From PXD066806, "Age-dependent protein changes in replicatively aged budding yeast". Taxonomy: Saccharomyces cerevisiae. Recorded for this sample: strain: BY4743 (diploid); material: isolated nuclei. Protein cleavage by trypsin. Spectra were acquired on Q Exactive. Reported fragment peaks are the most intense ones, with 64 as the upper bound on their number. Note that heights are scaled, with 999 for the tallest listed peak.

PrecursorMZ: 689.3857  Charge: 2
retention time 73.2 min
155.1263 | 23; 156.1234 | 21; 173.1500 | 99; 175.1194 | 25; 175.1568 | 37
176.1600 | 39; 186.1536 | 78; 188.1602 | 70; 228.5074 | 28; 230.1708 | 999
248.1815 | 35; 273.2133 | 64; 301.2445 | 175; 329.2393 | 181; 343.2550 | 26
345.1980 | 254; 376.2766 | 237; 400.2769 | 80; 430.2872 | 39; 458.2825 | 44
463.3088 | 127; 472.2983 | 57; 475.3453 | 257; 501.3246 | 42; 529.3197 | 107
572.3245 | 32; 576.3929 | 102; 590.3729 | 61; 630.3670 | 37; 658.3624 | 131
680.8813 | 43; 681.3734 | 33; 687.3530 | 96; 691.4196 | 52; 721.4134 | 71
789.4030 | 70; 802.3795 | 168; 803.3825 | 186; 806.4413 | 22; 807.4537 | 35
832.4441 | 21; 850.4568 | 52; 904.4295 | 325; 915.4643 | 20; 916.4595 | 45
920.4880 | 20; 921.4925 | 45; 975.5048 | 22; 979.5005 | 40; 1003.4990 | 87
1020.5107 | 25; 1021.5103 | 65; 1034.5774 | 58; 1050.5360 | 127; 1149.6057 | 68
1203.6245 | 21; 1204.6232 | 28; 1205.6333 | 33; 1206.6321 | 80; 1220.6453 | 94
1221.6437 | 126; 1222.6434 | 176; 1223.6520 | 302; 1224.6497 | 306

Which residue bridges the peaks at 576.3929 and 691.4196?
Delta = 115.0267; match: aspartate (D) (residue mass 115.0269).

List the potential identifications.
[TMT6plex]-DLNDDLSK[TMT6plex] (near certain, 99%)

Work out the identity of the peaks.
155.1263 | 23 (none); 156.1234 | 21 (none); 173.1500 | 99 (none); 175.1194 | 25 (none); 175.1568 | 37 (none)
176.1600 | 39 (none); 186.1536 | 78 (none); 188.1602 | 70 (none); 228.5074 | 28 (none); 230.1708 | 999 (tag ion)
248.1815 | 35 (none); 273.2133 | 64 (none); 301.2445 | 175 (none); 329.2393 | 181 (none); 343.2550 | 26 (none)
345.1980 | 254 (b1); 376.2766 | 237 (y1); 400.2769 | 80 (none); 430.2872 | 39 (a2); 458.2825 | 44 (b2)
463.3088 | 127 (y2); 472.2983 | 57 (none); 475.3453 | 257 (none); 501.3246 | 42 (none); 529.3197 | 107 (none)
572.3245 | 32 (b3); 576.3929 | 102 (y3); 590.3729 | 61 (none); 630.3670 | 37 (none); 658.3624 | 131 (none)
680.8813 | 43 (none); 681.3734 | 33 (none); 687.3530 | 96 (b4); 691.4196 | 52 (y4); 721.4134 | 71 (none)
789.4030 | 70 (none); 802.3795 | 168 (b5); 803.3825 | 186 (none); 806.4413 | 22 (y5); 807.4537 | 35 (none)
832.4441 | 21 (none); 850.4568 | 52 (none); 904.4295 | 325 (none); 915.4643 | 20 (b6); 916.4595 | 45 (none)
920.4880 | 20 (y6); 921.4925 | 45 (none); 975.5048 | 22 (none); 979.5005 | 40 (none); 1003.4990 | 87 (none)
1020.5107 | 25 (none); 1021.5103 | 65 (none); 1034.5774 | 58 (none); 1050.5360 | 127 (none); 1149.6057 | 68 (none)
1203.6245 | 21 (none); 1204.6232 | 28 (none); 1205.6333 | 33 (none); 1206.6321 | 80 (none); 1220.6453 | 94 (none)
1221.6437 | 126 (none); 1222.6434 | 176 (none); 1223.6520 | 302 (none); 1224.6497 | 306 (none)